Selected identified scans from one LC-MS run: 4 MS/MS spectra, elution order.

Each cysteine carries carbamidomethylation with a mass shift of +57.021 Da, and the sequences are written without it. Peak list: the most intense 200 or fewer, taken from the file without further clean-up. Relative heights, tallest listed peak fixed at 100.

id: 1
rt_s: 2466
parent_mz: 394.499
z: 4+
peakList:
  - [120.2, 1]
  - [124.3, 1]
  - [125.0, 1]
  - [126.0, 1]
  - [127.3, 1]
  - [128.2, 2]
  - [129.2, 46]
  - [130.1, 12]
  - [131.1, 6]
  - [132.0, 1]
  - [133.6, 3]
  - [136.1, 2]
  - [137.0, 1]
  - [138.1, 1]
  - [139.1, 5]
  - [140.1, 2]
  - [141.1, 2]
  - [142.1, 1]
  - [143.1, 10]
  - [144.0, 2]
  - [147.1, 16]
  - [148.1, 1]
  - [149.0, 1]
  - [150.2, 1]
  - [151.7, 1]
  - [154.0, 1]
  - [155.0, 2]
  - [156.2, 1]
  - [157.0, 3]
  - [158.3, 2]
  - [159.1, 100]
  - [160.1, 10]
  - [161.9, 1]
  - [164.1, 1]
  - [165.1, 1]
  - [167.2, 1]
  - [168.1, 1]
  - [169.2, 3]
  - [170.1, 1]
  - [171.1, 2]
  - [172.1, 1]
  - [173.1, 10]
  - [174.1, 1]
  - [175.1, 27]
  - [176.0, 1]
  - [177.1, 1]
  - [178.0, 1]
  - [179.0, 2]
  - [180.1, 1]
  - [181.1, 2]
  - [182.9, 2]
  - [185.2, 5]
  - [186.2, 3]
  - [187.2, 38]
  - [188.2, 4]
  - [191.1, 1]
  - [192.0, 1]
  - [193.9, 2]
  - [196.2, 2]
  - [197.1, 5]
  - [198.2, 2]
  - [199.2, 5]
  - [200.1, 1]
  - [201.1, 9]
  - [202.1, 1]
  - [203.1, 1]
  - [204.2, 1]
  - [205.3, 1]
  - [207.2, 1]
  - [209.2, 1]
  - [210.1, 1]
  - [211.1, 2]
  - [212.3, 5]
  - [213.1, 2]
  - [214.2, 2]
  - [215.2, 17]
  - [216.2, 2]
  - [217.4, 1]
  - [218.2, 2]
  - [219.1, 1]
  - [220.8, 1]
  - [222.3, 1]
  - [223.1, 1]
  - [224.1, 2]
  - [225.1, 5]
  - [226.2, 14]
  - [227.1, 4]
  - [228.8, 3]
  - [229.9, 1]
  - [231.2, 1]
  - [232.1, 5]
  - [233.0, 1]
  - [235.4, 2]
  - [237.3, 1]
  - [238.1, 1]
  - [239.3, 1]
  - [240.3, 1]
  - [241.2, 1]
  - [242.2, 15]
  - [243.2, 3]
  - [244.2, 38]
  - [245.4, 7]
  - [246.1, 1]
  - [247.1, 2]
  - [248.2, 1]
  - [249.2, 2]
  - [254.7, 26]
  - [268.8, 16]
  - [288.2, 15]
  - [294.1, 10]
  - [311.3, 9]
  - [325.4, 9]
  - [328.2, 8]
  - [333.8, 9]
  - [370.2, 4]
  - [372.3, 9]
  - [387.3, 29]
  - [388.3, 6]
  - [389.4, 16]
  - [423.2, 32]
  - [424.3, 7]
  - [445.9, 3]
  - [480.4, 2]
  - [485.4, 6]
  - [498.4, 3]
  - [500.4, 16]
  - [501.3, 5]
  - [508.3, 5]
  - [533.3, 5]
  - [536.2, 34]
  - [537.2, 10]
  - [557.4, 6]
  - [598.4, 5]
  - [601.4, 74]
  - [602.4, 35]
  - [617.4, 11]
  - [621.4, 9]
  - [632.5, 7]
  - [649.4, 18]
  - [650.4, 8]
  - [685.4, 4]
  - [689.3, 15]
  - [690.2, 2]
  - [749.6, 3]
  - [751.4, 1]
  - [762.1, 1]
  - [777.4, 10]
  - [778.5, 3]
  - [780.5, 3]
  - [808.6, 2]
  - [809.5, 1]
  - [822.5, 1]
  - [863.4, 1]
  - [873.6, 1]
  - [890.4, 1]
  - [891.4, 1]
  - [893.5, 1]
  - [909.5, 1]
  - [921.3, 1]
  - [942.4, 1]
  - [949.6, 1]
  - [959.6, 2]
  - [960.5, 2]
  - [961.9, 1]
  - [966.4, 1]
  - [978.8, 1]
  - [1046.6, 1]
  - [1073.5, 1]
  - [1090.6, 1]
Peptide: RHEILQLSLLKPK - secure, 99%
PTMs: none; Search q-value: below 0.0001; Protein's organism: Mycolicibacterium smegmatis
Peak assignments: a1 or y1-H2O at 129.2 | y1 at 147.1 | b3++ at 212.3 | y2-H2O at 226.2 | y2 at 244.2 | b4++ at 268.8 | b2 at 294.1 | b5++ at 325.4 | y3 at 372.3 | b6++ at 389.4 | b3 at 423.2 | b3 iso1 at 424.3 | b7++ at 445.9 | y4 at 485.4 | a4 at 508.3 | b4 at 536.2 | b4 iso1 at 537.2 | y5 at 598.4 | a5 at 621.4 | b5 at 649.4 | b5 iso1 at 650.4 | y6 at 685.4 | b6 at 777.4 | b6 iso1 at 778.5 | y7-H2O at 780.5 | b8-NH3 at 960.5

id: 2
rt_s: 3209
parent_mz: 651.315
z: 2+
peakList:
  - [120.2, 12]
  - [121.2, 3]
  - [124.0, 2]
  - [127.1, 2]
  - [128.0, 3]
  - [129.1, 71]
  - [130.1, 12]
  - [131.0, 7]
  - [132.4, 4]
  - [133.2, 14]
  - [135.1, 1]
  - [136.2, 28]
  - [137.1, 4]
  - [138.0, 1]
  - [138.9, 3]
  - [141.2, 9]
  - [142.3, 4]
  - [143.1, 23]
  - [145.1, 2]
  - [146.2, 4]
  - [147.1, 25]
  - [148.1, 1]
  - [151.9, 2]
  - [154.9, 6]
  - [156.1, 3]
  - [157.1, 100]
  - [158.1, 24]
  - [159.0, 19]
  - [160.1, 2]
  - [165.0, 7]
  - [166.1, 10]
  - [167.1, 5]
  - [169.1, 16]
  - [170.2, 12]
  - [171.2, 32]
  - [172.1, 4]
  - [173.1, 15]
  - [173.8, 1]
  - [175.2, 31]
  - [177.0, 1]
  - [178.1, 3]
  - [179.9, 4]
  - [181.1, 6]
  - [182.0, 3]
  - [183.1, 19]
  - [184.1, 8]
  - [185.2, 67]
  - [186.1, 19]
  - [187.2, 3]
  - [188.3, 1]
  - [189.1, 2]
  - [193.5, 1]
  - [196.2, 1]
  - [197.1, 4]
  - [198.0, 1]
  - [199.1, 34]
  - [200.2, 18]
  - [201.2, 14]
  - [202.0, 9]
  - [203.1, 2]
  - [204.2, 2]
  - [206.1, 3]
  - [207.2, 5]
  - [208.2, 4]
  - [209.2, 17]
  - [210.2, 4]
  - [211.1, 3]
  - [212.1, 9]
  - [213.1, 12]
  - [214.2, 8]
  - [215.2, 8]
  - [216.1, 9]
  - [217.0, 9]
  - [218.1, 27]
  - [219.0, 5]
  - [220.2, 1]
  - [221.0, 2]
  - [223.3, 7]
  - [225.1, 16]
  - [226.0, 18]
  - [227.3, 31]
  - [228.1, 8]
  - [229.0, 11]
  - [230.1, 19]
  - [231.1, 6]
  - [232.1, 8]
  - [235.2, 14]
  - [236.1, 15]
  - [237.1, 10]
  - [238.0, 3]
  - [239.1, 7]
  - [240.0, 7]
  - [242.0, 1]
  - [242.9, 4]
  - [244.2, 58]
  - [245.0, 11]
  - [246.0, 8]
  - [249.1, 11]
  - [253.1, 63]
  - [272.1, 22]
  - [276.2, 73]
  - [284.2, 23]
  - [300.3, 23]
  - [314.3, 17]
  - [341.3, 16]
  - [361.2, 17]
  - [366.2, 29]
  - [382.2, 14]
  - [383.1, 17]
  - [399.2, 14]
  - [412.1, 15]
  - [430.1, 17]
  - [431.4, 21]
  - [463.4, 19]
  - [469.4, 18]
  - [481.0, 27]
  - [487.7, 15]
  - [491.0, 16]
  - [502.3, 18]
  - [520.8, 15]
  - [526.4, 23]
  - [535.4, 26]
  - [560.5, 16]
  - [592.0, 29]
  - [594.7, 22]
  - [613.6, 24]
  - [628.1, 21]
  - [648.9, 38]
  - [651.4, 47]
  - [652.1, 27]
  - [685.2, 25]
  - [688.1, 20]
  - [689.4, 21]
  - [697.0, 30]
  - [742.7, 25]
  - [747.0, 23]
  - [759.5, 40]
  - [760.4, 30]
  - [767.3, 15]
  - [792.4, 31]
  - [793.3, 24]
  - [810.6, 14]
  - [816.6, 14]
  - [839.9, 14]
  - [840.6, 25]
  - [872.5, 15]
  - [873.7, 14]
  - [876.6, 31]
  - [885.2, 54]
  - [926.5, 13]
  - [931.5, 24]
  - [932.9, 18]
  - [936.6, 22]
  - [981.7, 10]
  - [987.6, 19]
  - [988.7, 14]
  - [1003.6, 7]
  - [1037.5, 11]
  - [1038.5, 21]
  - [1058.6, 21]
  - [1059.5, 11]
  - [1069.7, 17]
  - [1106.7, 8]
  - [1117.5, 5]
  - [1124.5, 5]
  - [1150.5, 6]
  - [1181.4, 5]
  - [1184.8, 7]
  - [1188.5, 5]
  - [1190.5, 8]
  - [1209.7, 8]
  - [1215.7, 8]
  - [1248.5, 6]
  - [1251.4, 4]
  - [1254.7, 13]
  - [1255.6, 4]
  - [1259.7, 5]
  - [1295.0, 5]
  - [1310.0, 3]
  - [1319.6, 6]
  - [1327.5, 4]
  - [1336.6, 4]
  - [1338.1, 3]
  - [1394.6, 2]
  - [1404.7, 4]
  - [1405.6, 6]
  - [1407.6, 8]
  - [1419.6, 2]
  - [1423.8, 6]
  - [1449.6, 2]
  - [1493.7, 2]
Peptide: DQADIAQAWQR - probable, 90%
PTMs: none; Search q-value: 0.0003; Protein's organism: Mycolicibacterium smegmatis
Peak assignments: y1-H2O at 157.1 | y1 at 175.2 | a2 at 216.1 | b2-H2O at 226.0 | b2 at 244.2 | b4-H2O at 412.1 | b4 at 430.1 | y4 at 560.5 | y6 at 759.5 | y7 at 872.5 | y8 at 987.6 | y8 iso1 at 988.7 | y9 at 1058.6 | y9 iso1 at 1059.5

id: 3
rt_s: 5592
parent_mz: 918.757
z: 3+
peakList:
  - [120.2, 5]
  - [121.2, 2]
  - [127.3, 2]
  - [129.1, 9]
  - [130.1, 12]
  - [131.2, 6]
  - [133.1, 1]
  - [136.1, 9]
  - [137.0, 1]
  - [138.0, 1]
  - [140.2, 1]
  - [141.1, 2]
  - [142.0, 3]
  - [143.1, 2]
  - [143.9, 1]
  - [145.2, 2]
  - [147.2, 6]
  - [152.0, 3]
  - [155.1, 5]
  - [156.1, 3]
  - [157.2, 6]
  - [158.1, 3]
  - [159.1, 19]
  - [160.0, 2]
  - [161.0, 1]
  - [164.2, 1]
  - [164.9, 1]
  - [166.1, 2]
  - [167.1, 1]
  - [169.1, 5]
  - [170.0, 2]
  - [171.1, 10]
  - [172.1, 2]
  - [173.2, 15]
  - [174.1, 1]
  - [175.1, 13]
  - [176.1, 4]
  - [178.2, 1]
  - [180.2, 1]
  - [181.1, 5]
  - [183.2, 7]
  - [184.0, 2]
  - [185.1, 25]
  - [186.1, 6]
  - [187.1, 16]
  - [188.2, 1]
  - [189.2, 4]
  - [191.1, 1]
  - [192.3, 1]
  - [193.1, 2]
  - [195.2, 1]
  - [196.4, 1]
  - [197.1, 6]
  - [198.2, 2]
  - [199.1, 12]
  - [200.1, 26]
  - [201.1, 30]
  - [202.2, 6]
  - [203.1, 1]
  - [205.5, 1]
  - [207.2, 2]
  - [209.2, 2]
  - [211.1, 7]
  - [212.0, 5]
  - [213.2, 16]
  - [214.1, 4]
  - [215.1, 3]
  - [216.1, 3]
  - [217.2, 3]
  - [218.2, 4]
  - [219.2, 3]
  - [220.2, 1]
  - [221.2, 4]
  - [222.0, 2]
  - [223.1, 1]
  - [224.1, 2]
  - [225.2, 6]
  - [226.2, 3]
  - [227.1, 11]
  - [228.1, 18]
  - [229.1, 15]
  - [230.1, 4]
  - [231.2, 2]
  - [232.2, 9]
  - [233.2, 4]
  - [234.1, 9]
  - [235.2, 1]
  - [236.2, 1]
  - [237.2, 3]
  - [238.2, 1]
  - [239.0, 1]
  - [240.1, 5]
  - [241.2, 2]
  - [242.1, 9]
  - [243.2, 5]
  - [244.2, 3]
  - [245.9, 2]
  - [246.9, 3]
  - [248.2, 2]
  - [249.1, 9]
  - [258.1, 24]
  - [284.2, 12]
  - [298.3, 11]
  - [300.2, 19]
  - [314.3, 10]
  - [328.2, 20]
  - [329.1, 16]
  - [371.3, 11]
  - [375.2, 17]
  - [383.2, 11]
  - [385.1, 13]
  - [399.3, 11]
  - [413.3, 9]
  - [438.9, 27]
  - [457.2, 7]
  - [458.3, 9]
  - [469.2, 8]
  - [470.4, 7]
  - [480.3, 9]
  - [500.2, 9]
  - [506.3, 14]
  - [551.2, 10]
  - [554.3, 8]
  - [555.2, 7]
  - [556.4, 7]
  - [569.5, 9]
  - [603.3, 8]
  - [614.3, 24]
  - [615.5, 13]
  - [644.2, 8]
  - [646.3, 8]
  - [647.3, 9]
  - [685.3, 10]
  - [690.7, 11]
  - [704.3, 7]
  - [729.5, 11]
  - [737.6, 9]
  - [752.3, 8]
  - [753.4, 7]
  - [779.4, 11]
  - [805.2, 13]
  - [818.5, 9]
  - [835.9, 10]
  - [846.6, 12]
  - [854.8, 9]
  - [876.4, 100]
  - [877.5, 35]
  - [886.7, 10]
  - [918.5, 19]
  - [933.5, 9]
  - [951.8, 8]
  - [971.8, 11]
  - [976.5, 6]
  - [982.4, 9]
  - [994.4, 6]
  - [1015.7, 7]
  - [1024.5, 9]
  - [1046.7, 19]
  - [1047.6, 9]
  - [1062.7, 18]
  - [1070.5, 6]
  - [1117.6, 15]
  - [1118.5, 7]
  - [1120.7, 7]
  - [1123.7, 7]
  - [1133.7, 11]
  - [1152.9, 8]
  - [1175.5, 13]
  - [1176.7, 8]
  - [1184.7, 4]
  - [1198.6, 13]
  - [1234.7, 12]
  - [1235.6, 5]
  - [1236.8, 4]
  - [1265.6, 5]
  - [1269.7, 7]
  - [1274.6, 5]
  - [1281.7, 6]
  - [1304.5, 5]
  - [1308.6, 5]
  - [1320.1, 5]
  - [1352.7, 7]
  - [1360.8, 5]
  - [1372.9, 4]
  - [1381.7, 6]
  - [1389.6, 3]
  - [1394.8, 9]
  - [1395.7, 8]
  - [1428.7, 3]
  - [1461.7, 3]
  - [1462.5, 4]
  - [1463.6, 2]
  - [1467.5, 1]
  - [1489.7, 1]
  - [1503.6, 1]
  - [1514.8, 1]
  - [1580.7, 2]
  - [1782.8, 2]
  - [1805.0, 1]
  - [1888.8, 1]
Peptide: ADAAQWLSEHGWQVEAVPSADEMAR - secure, 99%
PTMs: none; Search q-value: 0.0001; Protein's organism: Mycolicibacterium smegmatis
Peak assignments: y1-H2O at 157.2 | immonium W at 159.1 | b2-H2O at 169.1 | y1 at 175.1 | b2 at 187.1 | y2-H2O at 228.1 | b3-H2O at 240.1 | b3 at 258.1 | y8++ at 438.9 | b5 at 457.2 | y4 at 506.3 | y5-H2O at 603.3 | y7 at 779.4 | y8 at 876.4 | y8 iso1 at 877.5 | y10 at 1046.7 | y10 iso1 at 1047.6 | y11 at 1175.5 | y11 iso1 at 1176.7 | y12 at 1274.6 | b12 at 1352.7

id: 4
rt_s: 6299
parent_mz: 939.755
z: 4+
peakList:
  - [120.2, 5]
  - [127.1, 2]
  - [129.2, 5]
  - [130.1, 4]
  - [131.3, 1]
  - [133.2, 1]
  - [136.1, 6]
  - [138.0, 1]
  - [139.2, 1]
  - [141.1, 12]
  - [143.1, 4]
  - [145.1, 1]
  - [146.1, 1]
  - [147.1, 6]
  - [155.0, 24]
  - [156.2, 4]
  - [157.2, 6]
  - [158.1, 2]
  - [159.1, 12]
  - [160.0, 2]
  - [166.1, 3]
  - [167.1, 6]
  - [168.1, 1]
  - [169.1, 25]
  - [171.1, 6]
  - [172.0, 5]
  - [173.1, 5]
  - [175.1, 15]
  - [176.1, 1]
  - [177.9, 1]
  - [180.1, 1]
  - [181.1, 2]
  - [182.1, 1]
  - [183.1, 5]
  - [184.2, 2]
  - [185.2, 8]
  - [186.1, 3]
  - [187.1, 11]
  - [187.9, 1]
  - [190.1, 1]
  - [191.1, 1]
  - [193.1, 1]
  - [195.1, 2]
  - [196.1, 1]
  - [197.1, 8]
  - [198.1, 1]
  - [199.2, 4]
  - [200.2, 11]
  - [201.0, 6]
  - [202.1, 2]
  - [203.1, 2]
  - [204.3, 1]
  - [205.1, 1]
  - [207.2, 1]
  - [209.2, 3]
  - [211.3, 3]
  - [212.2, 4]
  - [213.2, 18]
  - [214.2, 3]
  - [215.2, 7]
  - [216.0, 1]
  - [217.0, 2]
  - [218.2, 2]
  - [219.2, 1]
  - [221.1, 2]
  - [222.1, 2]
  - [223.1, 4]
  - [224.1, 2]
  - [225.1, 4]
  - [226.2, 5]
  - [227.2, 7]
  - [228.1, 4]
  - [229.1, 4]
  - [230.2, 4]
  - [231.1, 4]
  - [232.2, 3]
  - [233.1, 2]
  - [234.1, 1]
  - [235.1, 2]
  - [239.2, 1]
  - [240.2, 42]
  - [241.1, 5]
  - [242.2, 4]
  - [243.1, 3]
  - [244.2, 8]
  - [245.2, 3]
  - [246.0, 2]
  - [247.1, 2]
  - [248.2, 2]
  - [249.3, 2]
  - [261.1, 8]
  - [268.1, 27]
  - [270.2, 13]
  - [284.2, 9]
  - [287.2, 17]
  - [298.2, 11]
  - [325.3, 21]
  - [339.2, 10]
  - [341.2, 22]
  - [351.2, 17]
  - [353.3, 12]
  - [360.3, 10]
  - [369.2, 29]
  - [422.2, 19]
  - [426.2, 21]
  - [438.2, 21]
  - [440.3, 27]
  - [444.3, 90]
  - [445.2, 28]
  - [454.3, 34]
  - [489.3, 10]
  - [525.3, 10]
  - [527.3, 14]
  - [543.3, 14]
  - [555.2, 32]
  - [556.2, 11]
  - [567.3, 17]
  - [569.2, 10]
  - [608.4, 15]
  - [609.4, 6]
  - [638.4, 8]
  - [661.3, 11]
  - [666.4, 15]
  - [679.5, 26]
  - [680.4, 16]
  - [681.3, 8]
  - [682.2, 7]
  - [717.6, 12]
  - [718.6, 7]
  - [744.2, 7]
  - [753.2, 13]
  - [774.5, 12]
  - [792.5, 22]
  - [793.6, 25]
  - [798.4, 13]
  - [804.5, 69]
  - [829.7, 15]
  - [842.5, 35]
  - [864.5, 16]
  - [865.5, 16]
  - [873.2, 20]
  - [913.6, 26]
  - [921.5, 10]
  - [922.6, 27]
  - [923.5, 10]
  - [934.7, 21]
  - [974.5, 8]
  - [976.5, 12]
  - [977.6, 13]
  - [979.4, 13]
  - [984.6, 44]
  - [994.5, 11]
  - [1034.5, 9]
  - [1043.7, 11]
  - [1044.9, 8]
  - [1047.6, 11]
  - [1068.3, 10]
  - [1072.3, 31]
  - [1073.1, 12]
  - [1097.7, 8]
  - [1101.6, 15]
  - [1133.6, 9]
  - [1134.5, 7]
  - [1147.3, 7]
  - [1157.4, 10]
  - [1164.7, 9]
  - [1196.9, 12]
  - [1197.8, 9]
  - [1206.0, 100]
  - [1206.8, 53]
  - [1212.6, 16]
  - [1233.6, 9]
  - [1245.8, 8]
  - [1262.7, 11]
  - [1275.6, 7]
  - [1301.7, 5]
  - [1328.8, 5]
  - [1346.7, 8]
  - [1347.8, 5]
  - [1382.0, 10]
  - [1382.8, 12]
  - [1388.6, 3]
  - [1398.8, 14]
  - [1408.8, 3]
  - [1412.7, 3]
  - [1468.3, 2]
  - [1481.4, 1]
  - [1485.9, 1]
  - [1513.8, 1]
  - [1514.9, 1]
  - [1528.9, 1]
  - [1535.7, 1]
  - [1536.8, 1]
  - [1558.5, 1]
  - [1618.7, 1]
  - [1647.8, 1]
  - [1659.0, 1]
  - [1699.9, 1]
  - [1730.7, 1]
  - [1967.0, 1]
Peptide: DAPDGVPGLTAPAAIPGIGEIVSATGSLNHIALHVPAEK - secure, 99%
PTMs: none; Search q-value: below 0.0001; Protein's organism: Mycolicibacterium smegmatis
Peak assignments: y1-H2O at 129.2 | y1 at 147.1 | a2 at 159.1 | b2-H2O at 169.1 | b2 at 187.1 | b3 at 284.2 | y4-H2O at 426.2 | b5-H2O at 438.2 | y4 at 444.3 | y4 iso1 at 445.2 | y5-H2O at 525.3 | a6 at 527.3 | y5 at 543.3 | b6 at 555.2 | b6 iso1 at 556.2 | y7 at 793.6 | y24+++ or b9-H2O at 804.5 | y16++ at 829.7 | y8 at 864.5 | y17++ at 873.2 | y18++ at 922.6 | b11-H2O at 976.5 | y9 at 977.6 | y19++ at 979.4 | b11 at 994.5 | y20++ at 1043.7 | y33+++ at 1068.3 | y21++ at 1072.3 | y10-NH3 at 1097.7 | y23++ at 1157.4 | b26++ at 1164.7 | y24++ at 1206.0 | b14 at 1233.6 | b15-H2O at 1328.8 | b15 at 1346.7 | b15 iso1 at 1347.8 | y28++ at 1382.0

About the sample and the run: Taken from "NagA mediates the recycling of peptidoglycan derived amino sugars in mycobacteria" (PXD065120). The sample is from Mycolicibacterium smegmatis. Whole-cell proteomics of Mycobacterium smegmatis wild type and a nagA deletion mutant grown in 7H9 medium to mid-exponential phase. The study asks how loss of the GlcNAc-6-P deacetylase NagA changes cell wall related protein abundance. Recorded for this sample: material: whole cells; medium: Middlebrook 7H9; time: mid-exponential phase (OD600 0.8); genotype: wild type. Digested with trypsin. What were the spectra measured on? Orbitrap Fusion. Fragments were measured at unit resolution, so match them within 0.5 m/z.